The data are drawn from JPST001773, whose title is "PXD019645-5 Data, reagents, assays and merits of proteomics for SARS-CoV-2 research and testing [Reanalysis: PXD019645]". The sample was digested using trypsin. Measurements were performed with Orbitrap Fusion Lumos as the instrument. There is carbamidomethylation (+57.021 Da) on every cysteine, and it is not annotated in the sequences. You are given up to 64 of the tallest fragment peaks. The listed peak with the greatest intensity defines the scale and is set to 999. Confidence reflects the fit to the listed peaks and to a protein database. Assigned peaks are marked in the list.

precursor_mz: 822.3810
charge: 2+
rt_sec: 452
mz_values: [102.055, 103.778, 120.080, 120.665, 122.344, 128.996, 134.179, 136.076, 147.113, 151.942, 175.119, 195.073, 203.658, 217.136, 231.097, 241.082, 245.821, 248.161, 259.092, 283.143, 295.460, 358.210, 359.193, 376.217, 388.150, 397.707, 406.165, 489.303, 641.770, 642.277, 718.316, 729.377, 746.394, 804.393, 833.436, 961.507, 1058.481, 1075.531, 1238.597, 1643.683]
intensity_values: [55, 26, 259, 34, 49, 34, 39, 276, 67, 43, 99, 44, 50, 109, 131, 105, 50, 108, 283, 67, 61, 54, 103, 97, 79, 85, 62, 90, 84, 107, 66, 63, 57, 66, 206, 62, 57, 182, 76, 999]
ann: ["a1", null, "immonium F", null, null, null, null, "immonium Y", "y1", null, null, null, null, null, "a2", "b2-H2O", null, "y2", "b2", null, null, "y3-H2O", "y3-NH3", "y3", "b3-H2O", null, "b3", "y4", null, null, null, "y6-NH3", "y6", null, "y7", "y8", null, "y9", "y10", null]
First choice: EEFYNQSQELQTK
Confidence: high
Calculated monoisotopic mass: 1642.7475 Da; Mass error: -0.0 ppm; Share of listed intensity explained: 53%; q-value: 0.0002